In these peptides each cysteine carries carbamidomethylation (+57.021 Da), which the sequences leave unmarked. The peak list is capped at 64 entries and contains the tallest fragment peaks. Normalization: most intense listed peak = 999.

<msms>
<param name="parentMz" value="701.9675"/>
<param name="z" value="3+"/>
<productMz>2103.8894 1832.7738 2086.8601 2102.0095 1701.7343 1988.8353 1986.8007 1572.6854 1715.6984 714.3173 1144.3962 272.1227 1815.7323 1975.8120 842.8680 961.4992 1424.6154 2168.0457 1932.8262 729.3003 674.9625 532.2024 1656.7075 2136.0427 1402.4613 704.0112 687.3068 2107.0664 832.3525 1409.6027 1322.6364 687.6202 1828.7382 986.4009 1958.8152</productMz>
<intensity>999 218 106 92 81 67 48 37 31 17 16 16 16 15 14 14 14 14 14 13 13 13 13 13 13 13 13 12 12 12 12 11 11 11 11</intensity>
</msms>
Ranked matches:
#1 DGVMEMNSIEPAKETTTNV with a calcium ion in place of two protons (+37.947 Da) (unlocalised) (confidence 40%)
Peak assignments:
y14	1572.69
y15	1701.73
y16	1832.77
y18	1988.84
b3	272.12
b5	532.20
b10	1144.40
b18	1986.80
y13-NH3	1424.62
y15-NH3++	842.87
y16-NH3	1815.73
a18	1958.82
precursor	2103.89

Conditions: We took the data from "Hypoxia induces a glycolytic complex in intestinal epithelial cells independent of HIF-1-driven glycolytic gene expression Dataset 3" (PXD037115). Species sampled: Homo sapiens. Sample details: strain: Caco-2; material: cells. Proteins were cut into peptides with trypsin. The mass spectrometer used for acquisition was Q Exactive. Peaks come from MaxQuant's processed lists, in which most multiply charged fragments are given as 1+.